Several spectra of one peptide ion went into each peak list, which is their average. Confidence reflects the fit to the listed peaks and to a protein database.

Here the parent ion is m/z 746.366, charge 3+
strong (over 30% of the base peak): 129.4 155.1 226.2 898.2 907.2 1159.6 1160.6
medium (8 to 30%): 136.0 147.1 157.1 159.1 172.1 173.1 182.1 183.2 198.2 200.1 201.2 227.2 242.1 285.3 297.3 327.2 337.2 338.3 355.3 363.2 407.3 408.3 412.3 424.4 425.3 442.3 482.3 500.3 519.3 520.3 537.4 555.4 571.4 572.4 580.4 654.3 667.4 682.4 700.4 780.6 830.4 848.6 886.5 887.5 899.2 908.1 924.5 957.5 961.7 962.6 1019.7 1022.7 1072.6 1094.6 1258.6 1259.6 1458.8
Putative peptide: QAPQPGSLSLVSDAWEAHTDK
Confidence in the match: 99%
Chemical formula: C97H149N27O34
Calculated mass: 2236.0760 Da
Explained intensity: 53%
Bond coverage: 14 of 20
Annotated peaks: y1 at 147.1; Imm-W at 159.1; a2 at 172.1; b2-H2O or y3 2+ at 182.1; b2 at 200.1; b3 at 297.3; y3 at 363.2; b4-H2O at 407.3; y4-H2O at 482.3; y4 at 500.3; y5 at 571.4; y5 13C at 572.4; y10 2+ at 580.4; b14-H2O 2+ at 667.4; y6-H2O at 682.4; y6 at 700.4; b9-H2O at 848.6; y7 at 886.5; y7 13C at 887.5; y17-H2O 2+ at 898.2; y17 2+ at 907.2; y8 at 957.5; y19 2+ at 1019.7; y9 at 1072.6; y10 at 1159.6; y10 13C at 1160.6; y11 at 1258.6; y11 13C at 1259.6; y13 at 1458.8

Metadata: Sample from Zea mays. For these spectra the fragmentation method was HCD. MS2 resolution: low (0.5 m/z tolerance).